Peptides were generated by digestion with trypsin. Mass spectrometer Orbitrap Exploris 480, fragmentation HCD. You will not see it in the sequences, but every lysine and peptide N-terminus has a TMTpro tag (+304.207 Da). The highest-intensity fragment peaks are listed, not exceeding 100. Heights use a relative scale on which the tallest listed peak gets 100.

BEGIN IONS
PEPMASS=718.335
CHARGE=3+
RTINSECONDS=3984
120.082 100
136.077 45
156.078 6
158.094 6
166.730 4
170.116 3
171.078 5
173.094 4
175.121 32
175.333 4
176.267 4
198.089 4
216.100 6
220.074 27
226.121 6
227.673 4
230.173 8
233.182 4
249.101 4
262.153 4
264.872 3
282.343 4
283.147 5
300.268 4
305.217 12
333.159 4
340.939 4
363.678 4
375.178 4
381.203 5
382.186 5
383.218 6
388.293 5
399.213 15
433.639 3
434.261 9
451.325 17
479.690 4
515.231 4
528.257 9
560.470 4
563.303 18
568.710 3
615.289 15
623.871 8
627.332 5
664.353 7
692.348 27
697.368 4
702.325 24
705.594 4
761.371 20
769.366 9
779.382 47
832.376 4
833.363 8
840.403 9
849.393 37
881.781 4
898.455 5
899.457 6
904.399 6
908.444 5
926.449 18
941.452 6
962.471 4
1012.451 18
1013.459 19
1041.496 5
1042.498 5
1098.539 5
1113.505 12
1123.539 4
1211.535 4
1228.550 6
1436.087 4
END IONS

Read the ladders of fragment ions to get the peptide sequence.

For precursor m/z 718.335 and charge 3+: neutral mass 2151.983 Da.

y series from the C-terminal end, starting value H2O + H+ (19.018):
y1 175.121: +156.103 = R
y2 262.153: +87.032 = S
y3 399.213: +137.060 = H
y4 528.257: +129.044 = E
y5 615.289: +87.032 = S
y6 702.325: +87.036 = S
y7 849.393: +147.068 = F
y8 1012.451: +163.058 = Y
y9 1113.505: +101.054 = T
The last y ion falls 1039.49 short of MH+, which corresponds to a stretch that the mass alone does not identify

b ions: N-terminus first, starting mass one proton (1.007):
b1 434.261: +433.254 = E with the terminal +304.21
b2 563.303: +129.042 = E
b3 692.348: +129.045 = E
b4 779.382: +87.034 = S
b5 926.449: +147.067 = F

From b 926.449, y 1113.505 and the neutral mass: 114.04 = N

The peptide matched here is EEESFNTYFSSEHSR; its mass is calculated as 2151.967 Da.

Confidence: 0.99
Peak assignments: 175.121 [y1] | 262.153 [y2] | 399.213 [y3] | 528.257 [y4] | 615.289 [y5] | 702.325 [y6] | 849.393 [y7] | 1012.451 [y8] | 1113.505 [y9] | 434.261 [b1] | 563.303 [b2] | 692.348 [b3] | 779.382 [b4] | 926.449 [b5] | 158.094 [y1-NH3] | 381.203 [y3-H2O] | 382.186 [y3-NH3] | 761.371 [b4-H2O] | 908.444 [b5-H2O] | 1123.539 [b7-H2O] | 664.353 [a3] | 898.455 [a5] | 198.089 [NT-H2O internal] | 216.100 [NT internal] | 120.082 [Imm-F] | 136.077 [Imm-Y] | 305.217 [whole tag] | 1013.459 [y8 iso1]